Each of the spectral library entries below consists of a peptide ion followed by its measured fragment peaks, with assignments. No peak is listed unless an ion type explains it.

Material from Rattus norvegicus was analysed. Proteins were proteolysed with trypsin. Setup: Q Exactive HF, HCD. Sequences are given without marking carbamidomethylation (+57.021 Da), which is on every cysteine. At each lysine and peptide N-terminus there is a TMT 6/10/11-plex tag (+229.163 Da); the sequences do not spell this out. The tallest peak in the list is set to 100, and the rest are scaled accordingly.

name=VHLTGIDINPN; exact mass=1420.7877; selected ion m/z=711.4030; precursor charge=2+
#, mass/charge, I(rel), Annotation
1, 110.072, 39, immonium H
2, 133.061, 7, y1
3, 212.103, 5, y2-H2O
4, 213.087, 12, y2-NH3
5, 230.114, 100, y2
6, 230.170, 36, intact tag
7, 327.131, 5, y3-NH3
8, 329.238, 6, b1
9, 344.156, 8, y3
10, 369.231, 8, b5²⁺
11, 466.298, 13, b2
12, 483.286, 47, b7²⁺
13, 539.831, 5, b8²⁺
14, 579.385, 12, b3
15, 596.848, 4, b9²⁺
16, 645.365, 4, b10²⁺
17, 680.440, 6, b4
18, 737.454, 10, b5
19, 850.543, 7, b6
20, 965.568, 28, b7
21, 1078.651, 8, b8
22, 1192.693, 27, b9
Certainty: near certain, 99%

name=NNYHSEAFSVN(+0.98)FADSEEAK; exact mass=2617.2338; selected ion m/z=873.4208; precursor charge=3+
#, mass/charge, I(rel), Annotation
1, 110.072, 10, immonium H
2, 120.081, 7, immonium F
3, 230.170, 11, intact tag
4, 235.108, 8, int(FS)
5, 263.102, 6, int(N(+0.98)F)
6, 288.118, 6, int(SEA)
7, 376.276, 27, y1
8, 379.693, 14, b4²⁺
9, 423.208, 17, b5²⁺
10, 447.314, 29, y2
11, 478.726, 18, b6-H2O²⁺
12, 487.731, 54, b6²⁺
13, 514.246, 8, b7-H2O²⁺
14, 523.249, 100, b7²⁺
15, 576.356, 26, y3
16, 596.784, 30, b8²⁺
17, 621.321, 20, b3
18, 631.293, 91, b9-H2O²⁺
19, 640.300, 29, b9²⁺
20, 670.331, 5, y10²⁺
21, 680.829, 22, b10-H2O²⁺
22, 689.834, 5, b10²⁺
23, 705.400, 16, y4
24, 730.380, 5, a4
25, 747.346, 25, b11²⁺
26, 758.380, 26, b4
27, 792.430, 42, y5
28, 820.889, 7, b12²⁺
29, 845.405, 9, b5
30, 907.458, 41, y6
31, 974.454, 10, b6
32, 978.495, 52, y7
33, 1045.491, 16, b7
34, 1125.567, 24, y8
35, 1192.558, 11, b8
36, 1222.575, 6, y9-H2O
37, 1240.591, 63, y9
38, 1261.581, 5, b9-H2O
39, 1339.657, 13, y10
40, 1426.697, 12, y11
Certainty: near certain, 99%